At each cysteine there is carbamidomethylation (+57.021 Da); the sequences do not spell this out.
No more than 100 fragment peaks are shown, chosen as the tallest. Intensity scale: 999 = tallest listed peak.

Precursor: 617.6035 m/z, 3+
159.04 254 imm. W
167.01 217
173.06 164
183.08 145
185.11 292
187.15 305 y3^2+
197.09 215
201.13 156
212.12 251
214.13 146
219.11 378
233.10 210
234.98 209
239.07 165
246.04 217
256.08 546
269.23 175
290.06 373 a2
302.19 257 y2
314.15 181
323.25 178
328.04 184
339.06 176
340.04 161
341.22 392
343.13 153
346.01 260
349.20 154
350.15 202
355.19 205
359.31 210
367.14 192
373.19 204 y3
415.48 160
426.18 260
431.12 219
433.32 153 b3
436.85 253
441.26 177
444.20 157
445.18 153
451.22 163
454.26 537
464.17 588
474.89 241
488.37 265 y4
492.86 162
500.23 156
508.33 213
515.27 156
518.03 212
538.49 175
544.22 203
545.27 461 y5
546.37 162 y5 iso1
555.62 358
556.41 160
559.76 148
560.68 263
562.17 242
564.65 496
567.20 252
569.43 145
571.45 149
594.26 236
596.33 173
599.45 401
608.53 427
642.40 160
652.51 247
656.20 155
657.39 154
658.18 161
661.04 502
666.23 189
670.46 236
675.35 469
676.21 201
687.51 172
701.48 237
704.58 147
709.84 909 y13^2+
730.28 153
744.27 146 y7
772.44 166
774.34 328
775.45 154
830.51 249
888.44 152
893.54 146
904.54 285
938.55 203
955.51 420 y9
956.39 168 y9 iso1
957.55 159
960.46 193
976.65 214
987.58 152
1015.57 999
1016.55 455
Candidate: MWDPHNDPNAQGDAFK(+8) 0.99
Mods: a heavy SILAC label on K16
Share of listed intensity explained: 16%
Bonds covered: 7 of 15
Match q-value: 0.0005
Organism: Homo sapiens
Precursor neutral mass: 1849.789 Da

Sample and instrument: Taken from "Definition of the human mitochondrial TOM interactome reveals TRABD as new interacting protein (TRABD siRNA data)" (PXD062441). The sample material stems from Homo sapiens. The study maps the human mitochondrial TOM complex interactome and identifies TRABD as a new interactor. In this dataset, HEK293 cells were treated with TRABD siRNA or non-targeting siRNA, SILAC labelled, and lysates were mixed to measure the effect of TRABD knockdown on the cellular proteome, in four biological replicates with a label switch. Sample details: strain: HEK293 Flp-In T-REx; material: whole cell lysate; medium: SILAC DMEM high glucose with 10% dialyzed FBS; time: 72 h after siRNA transfection; silac mix: TRABD siRNA versus non-targeting siRNA. Protease: trypsin. Instrument used: Orbitrap Ascend. Fragmentation used: HCD. Fragment tolerance: 0.5 m/z.